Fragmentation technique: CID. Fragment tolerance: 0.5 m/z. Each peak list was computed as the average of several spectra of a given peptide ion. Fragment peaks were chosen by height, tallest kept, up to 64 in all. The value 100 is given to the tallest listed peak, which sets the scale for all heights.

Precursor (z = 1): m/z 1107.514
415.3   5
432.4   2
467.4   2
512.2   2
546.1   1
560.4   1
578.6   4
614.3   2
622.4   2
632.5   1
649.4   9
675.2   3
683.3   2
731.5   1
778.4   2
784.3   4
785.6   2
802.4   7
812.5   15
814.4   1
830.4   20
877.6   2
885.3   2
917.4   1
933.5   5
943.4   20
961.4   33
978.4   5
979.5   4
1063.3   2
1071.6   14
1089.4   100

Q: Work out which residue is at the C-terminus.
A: Lysine, symbol K.

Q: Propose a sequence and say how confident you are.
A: ETVEAYHMK
Chance of being right: 99%

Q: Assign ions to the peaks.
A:
- 415.3: y3
- 512.2: b5-H2O
- 649.4: y5
- 778.4: y6
- 802.4: a7
- 812.5: b7-H2O
- 830.4: b7
- 933.5: a8
- 943.4: b8-H2O
- 961.4: b8
- 1089.4: p-H2O

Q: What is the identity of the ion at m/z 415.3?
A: That peak, m/z 415.3, is y3: the last 3 residues (HMK), charge 1+.

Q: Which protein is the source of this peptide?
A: UTP--glucose-1-phosphate uridylyltransferase (galU, P0AEP3), residues 252 to 260.

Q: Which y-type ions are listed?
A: y3, y5 and y6.